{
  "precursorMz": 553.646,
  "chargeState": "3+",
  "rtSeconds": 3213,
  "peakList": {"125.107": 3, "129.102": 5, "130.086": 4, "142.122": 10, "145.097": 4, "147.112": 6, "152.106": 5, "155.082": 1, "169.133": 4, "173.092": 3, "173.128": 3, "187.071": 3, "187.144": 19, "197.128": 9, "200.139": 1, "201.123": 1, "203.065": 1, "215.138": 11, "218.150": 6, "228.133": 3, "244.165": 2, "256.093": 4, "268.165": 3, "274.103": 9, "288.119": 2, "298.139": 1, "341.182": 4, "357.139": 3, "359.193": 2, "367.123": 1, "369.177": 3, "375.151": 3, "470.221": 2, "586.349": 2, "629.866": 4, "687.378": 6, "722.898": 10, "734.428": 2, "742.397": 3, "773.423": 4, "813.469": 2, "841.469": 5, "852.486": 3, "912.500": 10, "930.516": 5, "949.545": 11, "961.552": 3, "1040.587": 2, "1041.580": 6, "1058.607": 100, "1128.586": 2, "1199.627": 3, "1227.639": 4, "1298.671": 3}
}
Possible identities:
  LTADSIPNIRFNVAK (99%)
Modified residues: none | Share of listed intensity explained: 73% | Protein's organism: Sordaria macrospora
Labelled peaks: 1058.607 -> y9+, 187.144 -> a2+, 215.138 -> b2+, 722.898 -> y13++, 197.128 -> b2-H2O+, 274.103 -> int(ADS), 1041.580 -> y9-NH3+, 147.112 -> y1+, 218.150 -> y2+, 687.378 -> y12++, 129.102 -> y1-H2O+, 256.093 -> int(ADS-H2O), 145.097 -> int(TA-CO), 629.866 -> y11++, 773.423 -> y14++, 130.086 -> y1-NH3+, 742.397 -> int(PNIRFN), 961.552 -> y8+, 268.165 -> b3-H2O+, 187.071 -> int(AD), 173.092 -> int(TA), 228.133 -> int(NI), 375.151 -> int(TADS), 586.349 -> y10++, 734.428 -> y6+, 470.221 -> b5-H2O+, 288.119 -> int(TAD), 203.065 -> int(DS), 200.139 -> y2-H2O+, 155.082 -> int(TA-H2O), 201.123 -> y2-NH3+

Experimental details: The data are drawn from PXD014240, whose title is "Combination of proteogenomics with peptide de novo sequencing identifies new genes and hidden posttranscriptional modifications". The sample comes from Sordaria macrospora. Peptides were produced with trypsin as the protease.